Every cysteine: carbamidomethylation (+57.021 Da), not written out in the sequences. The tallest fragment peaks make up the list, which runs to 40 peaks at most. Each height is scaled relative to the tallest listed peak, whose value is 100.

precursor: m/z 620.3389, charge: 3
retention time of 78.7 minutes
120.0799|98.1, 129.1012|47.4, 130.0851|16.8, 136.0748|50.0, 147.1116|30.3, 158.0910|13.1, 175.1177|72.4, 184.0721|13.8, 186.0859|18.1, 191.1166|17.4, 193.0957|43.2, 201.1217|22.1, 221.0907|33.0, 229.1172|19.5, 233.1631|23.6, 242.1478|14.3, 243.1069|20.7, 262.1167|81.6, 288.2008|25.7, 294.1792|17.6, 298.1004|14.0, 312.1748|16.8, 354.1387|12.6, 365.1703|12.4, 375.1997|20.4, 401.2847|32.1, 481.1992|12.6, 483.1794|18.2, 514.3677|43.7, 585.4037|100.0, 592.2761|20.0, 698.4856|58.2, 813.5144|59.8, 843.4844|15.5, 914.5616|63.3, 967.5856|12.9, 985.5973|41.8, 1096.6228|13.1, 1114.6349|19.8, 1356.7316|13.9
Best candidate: [Carbamyl]-AFLQGGQEATDIALLLR
Confidence: very strong
Mods: carbamylation on the N-terminus | Formula: C82H135N23O26 | Monoisotopic mass: 1857.9949 Da | Mass error: +0.0 ppm | Taxon: Homo sapiens | Neutral mass: 1857.995 Da | Residues the ladder does not order: A1-F2, G5-Q7
Explained peaks: 585.40 y5 | 120.08 imm F | 262.12 b2 | 175.12 y1 | 914.56 y8 | 813.51 y7 | 698.49 y6 | 514.37 y4 | 985.60 y9 | 401.28 y3 | 288.20 y2 | 201.12 internal-DI-CO | 243.11 internal-QGG | 375.20 b3 | 1114.63 y10 | 229.12 internal-DI | 186.09 internal-QG | 242.15 internal-LQ | 1356.73 y13 | 1096.62 y10-H2O | 158.09 y1-NH3 | 967.59 y9-H2O

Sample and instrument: This sample is of Homo sapiens origin. Conditions of this sample: clinical group: histologically normal; time: fetal; material: testis; extract: basic reversed-phase peptide fractionation; method: basic reversed-phase fractionation, LTQ Orbitrap Elite; fraction: 19. The proteins had been digested by trypsin. Fragmentation mode: HCD.